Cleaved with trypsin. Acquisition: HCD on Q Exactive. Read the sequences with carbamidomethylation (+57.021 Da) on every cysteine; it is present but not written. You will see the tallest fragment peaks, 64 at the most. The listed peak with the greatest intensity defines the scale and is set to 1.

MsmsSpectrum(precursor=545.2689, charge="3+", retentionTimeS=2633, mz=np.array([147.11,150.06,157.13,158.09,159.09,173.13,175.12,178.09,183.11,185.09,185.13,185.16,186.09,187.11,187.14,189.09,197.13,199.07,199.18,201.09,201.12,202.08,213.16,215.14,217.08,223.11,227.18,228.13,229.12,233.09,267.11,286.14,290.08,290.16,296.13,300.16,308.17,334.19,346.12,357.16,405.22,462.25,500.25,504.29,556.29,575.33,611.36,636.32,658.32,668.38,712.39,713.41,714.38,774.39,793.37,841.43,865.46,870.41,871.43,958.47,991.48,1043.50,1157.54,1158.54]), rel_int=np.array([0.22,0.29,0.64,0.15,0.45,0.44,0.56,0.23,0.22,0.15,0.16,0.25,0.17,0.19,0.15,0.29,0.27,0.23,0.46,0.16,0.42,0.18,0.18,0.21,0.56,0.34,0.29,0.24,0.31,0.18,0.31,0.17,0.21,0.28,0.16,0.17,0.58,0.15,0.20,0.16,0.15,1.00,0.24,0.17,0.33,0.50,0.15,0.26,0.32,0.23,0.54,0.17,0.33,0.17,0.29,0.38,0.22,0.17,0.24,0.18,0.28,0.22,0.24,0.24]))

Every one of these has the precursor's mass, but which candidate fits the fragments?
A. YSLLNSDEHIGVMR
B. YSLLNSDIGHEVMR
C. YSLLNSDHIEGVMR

A, YSLLNSDEHIGVMR. A count of matched b and y ions gives 9 for A, 6 for B and 7 for C.

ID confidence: high
Fragment annotation:
- y1, 175.12
- y3, 405.22
- y4, 462.25
- y5, 575.33
- y6, 712.39
- y7, 841.43
- y9, 1043.50
- y10, 1157.54
- b7, 793.37
- y1-NH3, 158.09
- b2-H2O, 233.09
- a2, 223.11
- int(HIG), 308.17
- y10 iso1, 1158.54